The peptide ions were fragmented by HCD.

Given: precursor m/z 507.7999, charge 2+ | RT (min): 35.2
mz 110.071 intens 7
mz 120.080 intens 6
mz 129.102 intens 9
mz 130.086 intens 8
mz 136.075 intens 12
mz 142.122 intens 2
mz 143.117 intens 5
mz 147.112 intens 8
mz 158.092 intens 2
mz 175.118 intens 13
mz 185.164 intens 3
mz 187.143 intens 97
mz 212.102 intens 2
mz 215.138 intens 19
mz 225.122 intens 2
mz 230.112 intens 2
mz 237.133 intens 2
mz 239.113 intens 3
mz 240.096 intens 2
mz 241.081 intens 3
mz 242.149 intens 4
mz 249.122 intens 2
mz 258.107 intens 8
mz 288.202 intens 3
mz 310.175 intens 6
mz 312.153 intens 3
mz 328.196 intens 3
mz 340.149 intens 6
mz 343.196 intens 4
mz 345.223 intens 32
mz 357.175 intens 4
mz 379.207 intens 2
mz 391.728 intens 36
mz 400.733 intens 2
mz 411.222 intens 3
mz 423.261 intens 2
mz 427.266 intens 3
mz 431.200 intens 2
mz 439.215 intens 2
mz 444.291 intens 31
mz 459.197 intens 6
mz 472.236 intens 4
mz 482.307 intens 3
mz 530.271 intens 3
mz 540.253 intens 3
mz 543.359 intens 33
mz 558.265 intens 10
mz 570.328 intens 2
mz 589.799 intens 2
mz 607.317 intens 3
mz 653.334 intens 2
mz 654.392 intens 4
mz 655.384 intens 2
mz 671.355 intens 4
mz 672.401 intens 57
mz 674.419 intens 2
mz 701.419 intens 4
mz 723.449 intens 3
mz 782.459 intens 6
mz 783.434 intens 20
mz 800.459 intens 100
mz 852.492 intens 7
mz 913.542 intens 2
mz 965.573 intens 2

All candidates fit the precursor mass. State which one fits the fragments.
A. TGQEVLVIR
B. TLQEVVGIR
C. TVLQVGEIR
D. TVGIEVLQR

Answer B: TLQEVVGIR. Matches (b and y ions) = 3 for A, 12 for B, 3 for C and 2 for D.

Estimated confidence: 99%
Fragment matches:
- 158.09: y1-17
- 175.12: y1
- 187.14: a2
- 215.14: b2
- 230.11: internal QE-28
- 240.10: internal QE-18
- 242.15: internal LQ
- 258.11: internal QE
- 288.20: y2
- 328.20: y3-17
- 343.20: b3
- 345.22: y3
- 357.18: internal QEV
- 391.73: y7-18^2+
- 400.73: y7^2+
- 427.27: y4-17
- 444.29: y4
- 472.24: b4
- 543.36: y5
- 654.39: y6-18
- 672.40: y6
- 783.43: y7-17
- 800.46: y7
- 913.54: y8